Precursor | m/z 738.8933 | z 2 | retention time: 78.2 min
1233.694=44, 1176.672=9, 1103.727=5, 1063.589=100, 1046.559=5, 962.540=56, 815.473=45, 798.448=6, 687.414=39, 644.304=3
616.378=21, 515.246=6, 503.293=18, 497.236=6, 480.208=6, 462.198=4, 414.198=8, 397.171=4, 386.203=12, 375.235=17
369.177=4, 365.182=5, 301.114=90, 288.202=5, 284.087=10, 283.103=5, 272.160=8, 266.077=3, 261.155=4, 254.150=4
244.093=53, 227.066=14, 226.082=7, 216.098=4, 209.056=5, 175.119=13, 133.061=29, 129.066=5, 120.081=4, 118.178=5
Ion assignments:
1063.589	y(9)
301.114	b(3)
962.540	y(8)
244.093	b(2)
815.473	y(7)
1233.694	y(11)
687.414	y(6)
616.378	y(5)
503.293	y(4)
375.235	y(3)
227.066	b(2)-NH3
175.119	y(1)
386.203	a(4)
284.087	b(3)-NH3
1176.672	y(10)
414.198	b(4)
272.160	internal GLT
226.082	b(2)-H2O
515.246	b(5)
497.236	b(5)-H2O
798.448	y(7)-NH3
1046.559	y(9)-NH3
283.103	b(3)-H2O
288.202	y(2)
216.098	a(2)
397.171	b(4)-NH3
120.081	F immonium
254.150	internal GLT-H2O
644.304	b(6)-H2O
Leading candidate: DQGLTFQALQSLR
How sure: high
Could also be: nothing close
Modifications: none; Formula: C64H105N19O21; Monoisotopic mass: 1475.7732 Da; Precursor error: -0.8 ppm; Bond coverage: 11 of 12; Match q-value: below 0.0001; Protein match: Outer membrane protein assembly factor BamD (bamD, A1BAK5); Residues: 133-145

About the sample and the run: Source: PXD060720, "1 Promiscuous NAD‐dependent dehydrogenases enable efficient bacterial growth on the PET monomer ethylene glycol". The sample comes from Paracoccus denitrificans SD1. Experimental condition: material: cells. Digestion was done with trypsin. Instrument used: Orbitrap Exploris 480. Fragmentation used: HCD.